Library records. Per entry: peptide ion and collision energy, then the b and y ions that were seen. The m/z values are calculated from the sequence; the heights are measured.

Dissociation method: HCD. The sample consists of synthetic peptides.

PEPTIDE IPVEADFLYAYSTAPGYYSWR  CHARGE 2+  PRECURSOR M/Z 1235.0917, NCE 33
```text
175.119 : 783 y1
211.144 : 476 b2
310.213 : 134 b3
361.198 : 58 y2
439.255 : 237 b4
448.230 : 117 y3
611.294 : 97 y4
625.319 : 339 b6
772.388 : 363 b7
831.378 : 89 y6
928.431 : 999 y7
999.468 : 303 y8
1100.516 : 216 y9
1187.548 : 662 y10
1350.611 : 664 y11
1421.648 : 868 y12
1584.712 : 945 y13
1697.796 : 342 y14
1844.864 : 227 y15
1959.891 : 218 y16
```

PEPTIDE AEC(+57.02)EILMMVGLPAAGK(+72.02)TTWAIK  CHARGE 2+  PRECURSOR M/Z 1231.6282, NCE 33
```text
147.113 : 380 y1
201.087 : 219 b2
260.197 : 251 y2
517.313 : 117 y4
976.546 : 166 y8
1047.583 : 124 y9
1215.673 : 999 y11
1328.757 : 150 y12
1385.779 : 442 y13
1484.847 : 165 y14
1615.888 : 155 y15
1746.928 : 159 y16
```

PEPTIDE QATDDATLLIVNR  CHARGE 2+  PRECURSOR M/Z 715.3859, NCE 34
```text
175.119 : 258 y1
200.103 : 291 b2
289.162 : 209 y2
301.151 : 73 b3
388.230 : 480 y3
416.178 : 20 b4
501.314 : 672 y4
531.205 : 25 b5
614.398 : 778 y5
651.357 : 134 y12^2+
727.482 : 624 y6
828.530 : 822 y7
899.567 : 686 y8
1014.594 : 491 y9
1129.621 : 436 y10
1230.669 : 999 y11
1301.706 : 190 y12
```

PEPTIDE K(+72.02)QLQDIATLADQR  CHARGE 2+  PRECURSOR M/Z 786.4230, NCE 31
```text
175.119 : 119 y1
303.178 : 678 y2
329.182 : 999 b2
352.190 : 12 y6^2+
418.204 : 81 y3
435.240 : 7 b7^2+
442.266 : 395 b3
489.242 : 211 y4
542.306 : 18 b9^2+
570.325 : 61 b4
602.326 : 148 y5
622.336 : 2 y11^2+
685.352 : 92 b5
686.365 : 26 y12^2+
703.373 : 250 y6
774.410 : 518 y7
798.436 : 21 b6
869.473 : 25 b7
887.495 : 274 y8
970.520 : 12 b8
1002.521 : 411 y9
1083.604 : 6 b9
1130.580 : 407 y10
1243.664 : 604 y11
1371.723 : 40 y12
```

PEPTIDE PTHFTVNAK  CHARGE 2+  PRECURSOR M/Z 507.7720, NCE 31
```text
147.113 : 999 y1
199.108 : 55 b2
218.150 : 54 y2
336.167 : 64 b3
342.179 : 5 b6^2+
408.722 : 269 y7^2+
431.261 : 23 y4
434.719 : 14 b8^2+
532.309 : 65 y5
584.283 : 31 b5
679.377 : 292 y6
797.394 : 10 b7
816.436 : 119 y7
868.431 : 35 b8
917.484 : 58 y8
```

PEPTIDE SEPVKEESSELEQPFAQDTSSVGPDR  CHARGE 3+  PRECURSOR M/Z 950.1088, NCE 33
```text
175.119 : 228 y1
217.082 : 176 b2
314.135 : 40 b3
387.199 : 79 y3
443.711 : 62 b8^2+
444.220 : 555 y4
543.289 : 87 y5
630.321 : 131 y6
670.341 : 93 b6
688.826 : 352 y13^2+
717.353 : 128 y7
818.400 : 423 y8
886.415 : 140 b8
933.427 : 416 y9
1061.486 : 363 y10
1102.490 : 273 b10
1132.523 : 463 y11
1215.574 : 122 b11
1279.591 : 221 y12
1344.617 : 114 b12
1376.644 : 999 y13
1472.675 : 167 b13
1504.703 : 87 y14
```

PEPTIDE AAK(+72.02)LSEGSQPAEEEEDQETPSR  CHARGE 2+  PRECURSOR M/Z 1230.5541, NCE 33
```text
175.119 : 74 y1
343.198 : 757 b3
359.204 : 244 y3
456.282 : 134 b4
460.251 : 154 y4
543.314 : 44 b5
589.294 : 32 y5
672.356 : 42 b6
717.353 : 214 y6
729.378 : 32 b7
832.380 : 94 y7
961.422 : 71 y8
1090.465 : 120 y9
1219.507 : 128 y10
1348.550 : 86 y11
1419.587 : 54 y12
1516.640 : 999 y13
1731.730 : 63 y15
1788.752 : 156 y16
1917.794 : 50 y17
```

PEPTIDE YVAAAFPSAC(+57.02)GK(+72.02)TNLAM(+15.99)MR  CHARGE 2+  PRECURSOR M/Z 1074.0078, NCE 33
```text
175.119 : 686 y1
263.139 : 965 b2
334.176 : 878 b3
405.213 : 999 b4
476.250 : 578 b5
751.359 : 374 y6
1109.544 : 436 y9
```

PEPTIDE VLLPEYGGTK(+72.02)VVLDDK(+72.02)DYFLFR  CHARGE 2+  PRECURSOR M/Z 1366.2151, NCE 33
```text
175.119 : 268 y1
213.160 : 725 b2
322.187 : 176 y2
326.244 : 102 b3
423.297 : 19 b4
435.271 : 181 y3
552.339 : 22 b5
582.340 : 233 y4
715.403 : 37 b6
745.403 : 820 y5
860.430 : 184 y6
930.493 : 22 b9
1060.546 : 591 y7
1130.609 : 34 b10
1175.573 : 636 y8
1203.597 : 84 y19^2+
1229.678 : 26 b11
1290.600 : 595 y9
1403.684 : 910 y10
1502.753 : 999 y11
1601.821 : 513 y12
1801.937 : 217 y13
1902.985 : 79 y14
1960.006 : 96 y15
```

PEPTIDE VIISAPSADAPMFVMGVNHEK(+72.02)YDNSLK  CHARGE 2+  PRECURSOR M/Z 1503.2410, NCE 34
```text
147.113 : 41 y1
213.160 : 999 b2
260.197 : 72 y2
326.244 : 302 b3
347.229 : 73 y3
413.276 : 171 b4
461.272 : 224 y4
484.313 : 75 b5
576.299 : 134 y5
739.362 : 161 y6
803.880 : 44 y13^2+
939.478 : 206 y7
1068.521 : 167 y8
1205.580 : 176 y9
1319.623 : 174 y10
1418.691 : 45 y11
1475.713 : 190 y12
1606.753 : 215 y13
1705.821 : 104 y14
```

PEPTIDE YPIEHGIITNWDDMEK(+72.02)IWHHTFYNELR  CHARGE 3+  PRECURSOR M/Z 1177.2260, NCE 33
```text
175.119 : 207 y1
261.123 : 112 b2
288.203 : 344 y2
374.207 : 34 b3
417.246 : 38 y3
503.250 : 82 b4
531.289 : 64 y4
540.267 : 99 y8^2+
608.797 : 142 y9^2+
694.352 : 146 y5
701.836 : 84 y10^2+
758.378 : 53 y11^2+
777.865 : 108 b13^2+
841.420 : 243 y6
843.385 : 15 b14^2+
858.436 : 113 y12^2+
907.906 : 39 b15^2+
922.958 : 26 y13^2+
923.499 : 209 b8
942.468 : 615 y7
988.478 : 109 y14^2+
1007.964 : 47 b16^2+
1024.546 : 65 b9
1045.991 : 112 y15^2+
1079.527 : 999 y8
1103.505 : 28 y16^2+
1138.589 : 90 b10
1157.546 : 34 b18^2+
1216.586 : 629 y9
1226.076 : 20 b19^2+
1253.566 : 35 y18^2+
1294.605 : 48 b20^2+
1304.090 : 89 y19^2+
1324.668 : 52 b11
1345.129 : 48 b21^2+
1402.665 : 545 y10
1439.695 : 336 b12
1514.214 : 57 y23^2+
1515.749 : 169 y11
1554.722 : 77 b13
1685.763 : 27 b14
1715.865 : 52 y12
1814.805 : 81 b15
1975.948 : 30 y14
```